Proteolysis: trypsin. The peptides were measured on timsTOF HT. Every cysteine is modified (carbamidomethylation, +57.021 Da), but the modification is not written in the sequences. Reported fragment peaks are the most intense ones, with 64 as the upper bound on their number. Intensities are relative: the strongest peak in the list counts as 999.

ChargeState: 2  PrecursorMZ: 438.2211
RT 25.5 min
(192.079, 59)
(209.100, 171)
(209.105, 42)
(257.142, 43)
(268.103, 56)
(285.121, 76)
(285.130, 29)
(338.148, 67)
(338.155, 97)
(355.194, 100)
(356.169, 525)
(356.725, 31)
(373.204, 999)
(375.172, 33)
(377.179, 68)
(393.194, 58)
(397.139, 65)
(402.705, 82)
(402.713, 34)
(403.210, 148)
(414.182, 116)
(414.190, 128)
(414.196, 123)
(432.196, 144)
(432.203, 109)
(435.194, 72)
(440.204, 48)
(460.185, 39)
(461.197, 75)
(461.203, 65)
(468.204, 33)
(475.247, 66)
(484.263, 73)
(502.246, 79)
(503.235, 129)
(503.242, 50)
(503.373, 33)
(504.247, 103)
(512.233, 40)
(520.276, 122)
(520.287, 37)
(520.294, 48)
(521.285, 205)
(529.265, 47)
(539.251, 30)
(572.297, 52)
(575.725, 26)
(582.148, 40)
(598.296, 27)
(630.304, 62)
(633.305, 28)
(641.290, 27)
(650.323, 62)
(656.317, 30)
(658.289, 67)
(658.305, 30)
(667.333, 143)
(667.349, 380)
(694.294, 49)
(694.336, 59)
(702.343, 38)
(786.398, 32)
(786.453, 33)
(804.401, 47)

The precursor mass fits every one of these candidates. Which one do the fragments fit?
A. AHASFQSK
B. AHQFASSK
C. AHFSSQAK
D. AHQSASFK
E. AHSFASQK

C fits best.

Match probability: 0.95
Annotated peaks:
- b2, 209.105
- b3-H2O, 338.155
- b3, 356.169
- y7²⁺, 402.705
- y5-NH3, 503.242
- b5-H2O, 512.233
- y5, 520.276
- a6, 630.304
- y6-NH3, 650.323
- b6, 658.289
- y6, 667.333
- y7-H2O, 786.398
- y7, 804.401